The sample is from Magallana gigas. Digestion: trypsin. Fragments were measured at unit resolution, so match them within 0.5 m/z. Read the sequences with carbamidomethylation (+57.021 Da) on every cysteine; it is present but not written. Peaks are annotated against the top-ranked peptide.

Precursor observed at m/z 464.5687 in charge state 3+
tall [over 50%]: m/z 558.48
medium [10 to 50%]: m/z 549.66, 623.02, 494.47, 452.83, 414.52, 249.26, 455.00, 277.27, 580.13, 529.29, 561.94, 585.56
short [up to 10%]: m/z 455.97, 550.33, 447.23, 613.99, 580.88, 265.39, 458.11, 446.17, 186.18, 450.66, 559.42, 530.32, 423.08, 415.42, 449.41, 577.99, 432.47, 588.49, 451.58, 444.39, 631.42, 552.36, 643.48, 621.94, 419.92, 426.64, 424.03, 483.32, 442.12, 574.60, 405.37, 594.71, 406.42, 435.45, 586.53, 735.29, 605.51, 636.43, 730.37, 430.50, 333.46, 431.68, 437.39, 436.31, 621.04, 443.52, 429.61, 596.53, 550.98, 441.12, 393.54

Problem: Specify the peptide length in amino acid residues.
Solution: 12 amino acid residues.

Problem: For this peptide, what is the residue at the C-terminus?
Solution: Arginine [R].

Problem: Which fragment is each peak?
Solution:
y5: 529.29
y9(2+): 494.47
y10(2+) +Q: 558.48
y11(2+) +E: 623.02
b2 +FE: 277.27
b6: 735.29
a2: 249.26
y10-H2O(2+) or y10-NH3(2+): 549.66

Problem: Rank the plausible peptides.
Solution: FEQSNEKPVASR
Estimated confidence: almost certain
Also possible: none